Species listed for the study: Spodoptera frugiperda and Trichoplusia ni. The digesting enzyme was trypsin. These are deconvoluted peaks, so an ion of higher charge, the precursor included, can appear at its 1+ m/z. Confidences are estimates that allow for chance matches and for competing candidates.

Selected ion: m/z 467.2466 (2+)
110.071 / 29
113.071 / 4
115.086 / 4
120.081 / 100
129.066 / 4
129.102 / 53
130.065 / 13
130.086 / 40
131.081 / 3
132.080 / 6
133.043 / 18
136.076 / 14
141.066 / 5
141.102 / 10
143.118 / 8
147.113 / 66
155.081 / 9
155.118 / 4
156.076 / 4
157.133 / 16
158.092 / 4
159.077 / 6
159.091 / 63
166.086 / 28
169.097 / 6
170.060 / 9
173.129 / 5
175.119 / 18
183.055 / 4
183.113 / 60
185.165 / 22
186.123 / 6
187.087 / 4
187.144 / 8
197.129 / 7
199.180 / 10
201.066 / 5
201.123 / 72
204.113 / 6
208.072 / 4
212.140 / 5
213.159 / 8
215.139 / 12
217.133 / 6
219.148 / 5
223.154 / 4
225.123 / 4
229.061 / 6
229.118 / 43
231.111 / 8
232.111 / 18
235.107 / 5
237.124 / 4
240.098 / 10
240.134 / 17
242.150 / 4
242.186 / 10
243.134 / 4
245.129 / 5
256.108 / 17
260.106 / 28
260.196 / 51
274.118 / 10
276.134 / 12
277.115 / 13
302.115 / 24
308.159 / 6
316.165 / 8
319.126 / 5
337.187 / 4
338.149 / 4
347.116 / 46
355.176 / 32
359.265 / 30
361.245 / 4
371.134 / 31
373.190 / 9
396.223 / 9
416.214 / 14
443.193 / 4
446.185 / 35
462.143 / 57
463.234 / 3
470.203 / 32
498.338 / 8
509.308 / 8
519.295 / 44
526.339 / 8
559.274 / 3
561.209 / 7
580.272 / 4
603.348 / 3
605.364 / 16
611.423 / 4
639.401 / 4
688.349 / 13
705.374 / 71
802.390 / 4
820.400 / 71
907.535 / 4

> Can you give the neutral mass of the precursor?
The expression (m/z − 1.00728) × 2 evaluates to 932.479 Da.

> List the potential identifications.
{"LDWC(cam)VLK": "near certain, 99%"}

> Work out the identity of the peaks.
y1-H2O at 129.102, y1-NH3 at 130.086, Imm-C(cam) at 133.043, y1 at 147.113, Imm-W at 159.091, a2 at 201.123, b2 at 229.118, y2-H2O at 242.186, y2 at 260.196, y3 at 359.265, int. C(cam)VL at 373.190, int. WC(cam)V at 446.185, int. DWC(cam) at 462.143, y4 at 519.295, int. DWC(cam)V at 561.209, y5-NH3 at 688.349, y5 at 705.374, y6-H2O at 802.390, y6 at 820.400

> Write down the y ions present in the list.
y1, y2, y3, y4, y5 and y6.

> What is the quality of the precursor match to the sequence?
m/z (calc) = 467.2468; error = -0.4 ppm.

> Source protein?
SFRICE_001170 (SFRICE_001170, A0A2H1WS83, Spodoptera frugiperda), residues 458 to 464 (not unique: other genes encoding it, 1).